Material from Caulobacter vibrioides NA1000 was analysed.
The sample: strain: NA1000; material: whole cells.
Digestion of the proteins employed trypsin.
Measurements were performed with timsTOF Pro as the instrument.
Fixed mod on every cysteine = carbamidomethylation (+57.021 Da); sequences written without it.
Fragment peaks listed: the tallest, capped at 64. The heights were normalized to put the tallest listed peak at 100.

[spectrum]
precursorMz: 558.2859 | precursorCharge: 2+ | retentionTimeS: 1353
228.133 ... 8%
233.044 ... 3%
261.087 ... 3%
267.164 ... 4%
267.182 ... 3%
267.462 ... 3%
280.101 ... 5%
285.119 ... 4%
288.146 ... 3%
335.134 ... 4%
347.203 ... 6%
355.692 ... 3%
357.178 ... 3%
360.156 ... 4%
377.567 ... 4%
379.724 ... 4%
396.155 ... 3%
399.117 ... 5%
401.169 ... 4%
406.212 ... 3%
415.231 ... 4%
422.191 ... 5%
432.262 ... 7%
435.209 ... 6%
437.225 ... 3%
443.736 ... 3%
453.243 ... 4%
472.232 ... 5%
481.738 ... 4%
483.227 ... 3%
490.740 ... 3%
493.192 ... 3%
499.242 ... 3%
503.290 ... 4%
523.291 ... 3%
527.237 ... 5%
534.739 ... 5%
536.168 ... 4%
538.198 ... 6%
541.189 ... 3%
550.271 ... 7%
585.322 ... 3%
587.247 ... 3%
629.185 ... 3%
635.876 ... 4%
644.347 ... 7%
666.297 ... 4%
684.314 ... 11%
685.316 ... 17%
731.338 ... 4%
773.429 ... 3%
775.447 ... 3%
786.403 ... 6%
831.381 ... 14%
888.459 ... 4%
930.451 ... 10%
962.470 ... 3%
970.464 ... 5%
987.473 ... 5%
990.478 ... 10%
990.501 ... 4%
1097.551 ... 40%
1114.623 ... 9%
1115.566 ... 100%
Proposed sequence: KGVFPDMGHK
Chance of being right: 99%
Elemental formula: C50H78N14O13S
Calculated monoisotopic mass: 1114.5593 Da
Mass error: -1.9 ppm
Matched intensity: 38%
Neutral mass: 1114.557 Da
Order taken from the database: P5-D6, M7-K10
Fragment assignments:
- 472.232: y4
- 684.314: y6
- 831.381: y7
- 930.451: y8
- 987.473: y9
- 432.262: b4
- 644.347: b6
- 666.297: y6-H2O
- 267.182: b3-H2O
- 415.231: b4-NH3
- 1115.566: precursor